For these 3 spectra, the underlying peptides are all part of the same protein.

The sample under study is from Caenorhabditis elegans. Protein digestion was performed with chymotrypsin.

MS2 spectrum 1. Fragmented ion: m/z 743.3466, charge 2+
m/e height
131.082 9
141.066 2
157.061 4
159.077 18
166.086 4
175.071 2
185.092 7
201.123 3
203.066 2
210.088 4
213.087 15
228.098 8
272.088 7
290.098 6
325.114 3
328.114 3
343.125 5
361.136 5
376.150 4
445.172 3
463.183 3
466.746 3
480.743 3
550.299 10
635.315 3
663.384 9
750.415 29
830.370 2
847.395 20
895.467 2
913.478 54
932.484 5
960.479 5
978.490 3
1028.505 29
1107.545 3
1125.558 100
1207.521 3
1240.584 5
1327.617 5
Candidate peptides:
1. ASSDPDYSIRDLF (99%)
Peak annotations: 166.086 y1 | 550.299 y4 | 663.384 y5 | 750.415 y6 | 913.478 y7 | 1028.505 y8 | 1125.558 y9 | 1240.584 y10 | 1327.617 y11 | 159.077 b2 | 361.136 b4 | 1207.521 b11 | 895.467 y7-H2O | 1107.545 y9-H2O | 141.066 b2-H2O | 228.098 b3-H2O | 343.125 b4-H2O | 131.082 a2 | 157.061 SS-H2O internal | 175.071 SS internal | 185.092 DP-CO internal | 201.123 SI internal | 203.066 SD internal | 213.087 DP internal | 272.088 SSD-H2O internal | 290.098 SSD internal | 328.114 DPD internal | 376.150 PDY internal | 463.183 PDYS internal

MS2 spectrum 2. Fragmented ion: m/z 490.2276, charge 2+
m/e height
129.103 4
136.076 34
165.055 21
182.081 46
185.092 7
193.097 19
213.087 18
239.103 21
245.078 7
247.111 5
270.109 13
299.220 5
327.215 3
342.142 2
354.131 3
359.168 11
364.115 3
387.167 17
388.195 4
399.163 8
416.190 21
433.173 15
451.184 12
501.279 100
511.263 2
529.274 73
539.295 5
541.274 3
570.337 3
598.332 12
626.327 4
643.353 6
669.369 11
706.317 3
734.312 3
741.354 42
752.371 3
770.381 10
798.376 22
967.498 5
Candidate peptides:
1. SDRGLPDGY (99%)
Peak annotations: 182.081 y1 | 239.103 y2 | 354.131 y3 | 451.184 y4 | 359.168 b3 | 416.190 b4 | 529.274 b5 | 626.327 b6 | 741.354 b7 | 798.376 b8 | 433.173 y4-H2O | 342.142 b3-NH3 | 399.163 b4-NH3 | 511.263 b5-H2O | 388.195 a4 | 501.279 a5 | 598.332 a6 | 770.381 a8 | 185.092 PD-CO internal | 213.087 PD internal | 270.109 PDG internal | 327.215 RGL internal | 136.076 Y immonium

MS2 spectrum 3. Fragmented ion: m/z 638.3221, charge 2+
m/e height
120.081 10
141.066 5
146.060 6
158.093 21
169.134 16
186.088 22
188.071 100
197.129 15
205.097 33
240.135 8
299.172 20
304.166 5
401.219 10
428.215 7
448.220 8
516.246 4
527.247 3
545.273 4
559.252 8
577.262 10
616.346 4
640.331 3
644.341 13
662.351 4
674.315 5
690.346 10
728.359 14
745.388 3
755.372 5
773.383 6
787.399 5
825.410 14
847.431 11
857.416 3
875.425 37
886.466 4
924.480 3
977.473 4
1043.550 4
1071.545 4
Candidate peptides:
1. NAIEKGDFPVW (99%)
Peak annotations: 205.097 y1 | 304.166 y2 | 401.219 y3 | 977.473 y8 | 186.088 b2 | 299.172 b3 | 428.215 b4 | 728.359 b7 | 875.425 b8 | 1071.545 b10 | 857.416 b8-H2O | 158.093 a2 | 847.431 a8 | 1043.550 a10 | 169.134 PV-CO internal | 197.129 PV internal | 448.220 KGDF internal | 120.081 F immonium

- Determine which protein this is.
  Peroxisomal catalase 1 (ctl-2, Q27487).

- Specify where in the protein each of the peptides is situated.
  SDRGLPDGY (197-205), ASSDPDYSIRDLF (250-262), NAIEKGDFPVW (263-273).

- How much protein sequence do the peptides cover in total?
  They cover 7% of the protein, 33 of its 500 residues.